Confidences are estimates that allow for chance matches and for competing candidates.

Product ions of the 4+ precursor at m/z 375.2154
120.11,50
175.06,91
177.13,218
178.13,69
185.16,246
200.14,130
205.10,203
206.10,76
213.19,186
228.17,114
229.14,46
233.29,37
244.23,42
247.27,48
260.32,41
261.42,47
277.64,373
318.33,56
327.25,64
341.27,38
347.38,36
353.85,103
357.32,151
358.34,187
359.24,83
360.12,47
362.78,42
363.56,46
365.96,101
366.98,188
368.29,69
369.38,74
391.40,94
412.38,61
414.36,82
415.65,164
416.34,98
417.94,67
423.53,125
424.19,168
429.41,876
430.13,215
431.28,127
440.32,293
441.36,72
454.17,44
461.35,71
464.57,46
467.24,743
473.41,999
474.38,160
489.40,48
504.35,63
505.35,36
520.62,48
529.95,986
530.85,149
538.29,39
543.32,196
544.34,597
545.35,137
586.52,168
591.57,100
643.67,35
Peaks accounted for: imm(F) at 120.11; a2 at 185.16; b2 at 213.19; y2-H2O at 228.17; y7+++ at 277.64; b3 at 327.25; y6++ at 358.34; y10+++ at 391.40; y7++ at 415.65; y11+++ at 429.41; y4 or b4 at 440.32; y12+++ at 467.24; y8++ at 473.41; y9++ or b9++ at 529.95; y10++ at 586.52
Candidates:
  VLNILDDKFGHVK: 0.99
Calculated mass: 1496.8351 Da; Mass error: -1.7 ppm; Share of listed intensity explained: 53%; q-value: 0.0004; Measured neutral mass: 1496.832 Da

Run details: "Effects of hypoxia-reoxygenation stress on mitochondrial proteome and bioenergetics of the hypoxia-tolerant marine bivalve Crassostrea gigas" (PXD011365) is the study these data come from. Sample source (organism): Magallana gigas. Recorded for this sample: material: gill mitochondria; extract: phosphoprotein-enriched mitochondrial proteins. Proteins were subjected to digestion with trypsin. MS2 resolution: low (0.5 m/z tolerance).